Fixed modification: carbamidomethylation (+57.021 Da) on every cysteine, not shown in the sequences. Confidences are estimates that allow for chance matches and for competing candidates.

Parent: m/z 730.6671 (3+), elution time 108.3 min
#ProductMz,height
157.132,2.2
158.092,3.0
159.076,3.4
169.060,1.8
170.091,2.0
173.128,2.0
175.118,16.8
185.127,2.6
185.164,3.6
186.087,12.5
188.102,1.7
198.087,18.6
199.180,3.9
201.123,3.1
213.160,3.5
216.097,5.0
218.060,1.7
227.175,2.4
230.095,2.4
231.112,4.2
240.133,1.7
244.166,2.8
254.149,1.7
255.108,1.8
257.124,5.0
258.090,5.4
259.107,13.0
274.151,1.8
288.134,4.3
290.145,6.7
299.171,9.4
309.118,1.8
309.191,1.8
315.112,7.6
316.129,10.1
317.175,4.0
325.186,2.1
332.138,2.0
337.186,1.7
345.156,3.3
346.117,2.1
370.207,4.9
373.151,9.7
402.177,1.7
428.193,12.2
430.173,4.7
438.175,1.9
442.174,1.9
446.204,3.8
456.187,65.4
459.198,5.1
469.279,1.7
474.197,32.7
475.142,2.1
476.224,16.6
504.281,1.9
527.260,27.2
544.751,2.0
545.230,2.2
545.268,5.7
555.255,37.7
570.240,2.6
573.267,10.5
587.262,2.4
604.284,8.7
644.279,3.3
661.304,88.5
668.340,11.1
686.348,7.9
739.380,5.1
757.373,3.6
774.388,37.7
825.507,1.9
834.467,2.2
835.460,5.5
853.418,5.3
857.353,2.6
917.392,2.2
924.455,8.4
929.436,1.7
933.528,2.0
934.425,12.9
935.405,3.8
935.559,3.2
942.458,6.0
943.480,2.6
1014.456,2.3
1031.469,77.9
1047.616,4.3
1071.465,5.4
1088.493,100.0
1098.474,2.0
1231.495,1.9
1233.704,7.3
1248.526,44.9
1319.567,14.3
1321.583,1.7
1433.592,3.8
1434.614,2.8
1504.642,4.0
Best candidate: (pyro)-QFGGTVLANACGPCIGQWDR
Probability: 99%
Mods: cyclisation to pyroglutamate on the N-terminus
Chemical formula: C94H140N28O29S2
Theoretical neutral mass: 2188.9782 Da
Error: +0.6 ppm
Backbone bonds with an ion: 18 of 19
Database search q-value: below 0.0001
Observed mass: 2188.979 Da
Fragment annotation:
  1088.493 y9
  661.304 y5
  1031.469 y8
  456.187 b5-H2O
  1248.526 y10
  555.255 b6-H2O
  774.388 y6
  474.197 b5
  198.087 GGT-H2O internal
  175.118 y1
  476.224 y3
  1319.567 y11
  259.107 b2
  934.425 y7
  186.087 AN internal
  428.193 GPCI internal
  668.340 b7-H2O
  573.267 b6
  316.129 b3
  373.151 b4
  299.171 LAN internal
  604.284 y4
  924.455 b10-H2O
  686.348 b7
  315.112 CGP internal
  290.145 y2
  942.458 b10
  545.268 a6
  1071.465 y9-NH3
  258.090 PC internal
  853.418 b9-H2O
  739.380 b8-H2O
  459.198 y3-NH3
  216.097 GGT internal
  257.124 ANA internal
  370.207 LANA internal
  430.173 QWD internal
  288.134 a3
  231.112 a2
  1504.642 y13
  446.204 a5
  1433.592 y12
  185.164 VL-CO internal
  213.160 VL internal
  159.076 GT internal
  345.156 a4
  644.279 y5-NH3
  201.123 TV internal
  158.092 y1-NH3
  185.127 LA internal
  230.095 PC-CO internal
  587.262 y4-NH3
  1014.456 y8-NH3
  917.392 y7-NH3
  157.132 LA-CO internal
  475.142 CGPC internal
  346.117 NAC internal
  544.751 y9++
  173.128 TV-CO internal
  1231.495 y10-NH3
  218.060 CG internal

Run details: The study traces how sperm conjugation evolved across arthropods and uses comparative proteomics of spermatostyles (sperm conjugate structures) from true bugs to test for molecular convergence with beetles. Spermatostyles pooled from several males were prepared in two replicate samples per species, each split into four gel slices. Sample conditions: organism: Cuerna striata; material: spermatostyles (pooled from several males); extract: SDS-PAGE gel slice, in-gel tryptic digest; fraction: gel slice 2. Proteolysis was carried out with trypsin. Mass spectrometer used: Orbitrap Fusion Lumos.